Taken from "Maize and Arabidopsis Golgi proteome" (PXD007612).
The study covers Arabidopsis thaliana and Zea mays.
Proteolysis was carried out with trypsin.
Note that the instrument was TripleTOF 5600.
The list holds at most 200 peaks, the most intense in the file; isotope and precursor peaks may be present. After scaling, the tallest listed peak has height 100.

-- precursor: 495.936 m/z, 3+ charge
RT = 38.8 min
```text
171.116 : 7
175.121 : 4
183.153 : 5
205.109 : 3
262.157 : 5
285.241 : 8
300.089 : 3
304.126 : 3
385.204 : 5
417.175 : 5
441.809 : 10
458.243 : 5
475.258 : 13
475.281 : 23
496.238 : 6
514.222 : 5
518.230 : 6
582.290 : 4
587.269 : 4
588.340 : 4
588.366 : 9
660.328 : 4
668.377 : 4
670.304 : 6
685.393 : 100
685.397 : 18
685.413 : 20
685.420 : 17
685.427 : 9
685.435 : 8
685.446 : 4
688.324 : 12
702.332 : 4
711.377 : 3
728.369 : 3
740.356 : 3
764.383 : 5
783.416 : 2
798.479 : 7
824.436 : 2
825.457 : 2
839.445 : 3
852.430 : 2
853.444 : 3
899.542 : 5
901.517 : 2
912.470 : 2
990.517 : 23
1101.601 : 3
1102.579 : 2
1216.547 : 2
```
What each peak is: 175.121: y1 +R, 262.157: y2 +S, 475.258: y4 +NV, 588.340: y5 +L, 685.397: y6 +P, 798.479: y7 +L, 899.542: y8 +T, 1101.601: y10 +SD, 171.116: b2 +GI, 385.204: b4 +VD, 587.269: b6 +SD, 688.324: b7 +T, 458.243: y4-NH3, 668.377: y6-NH3, 670.304: b7-H2O, 783.416: b8-H2O, 660.328: a7
Top hit: GIVDSDTLPLNVSR
ID confidence: moderate
Other contenders: GLVDSDTLPLNVSR - very low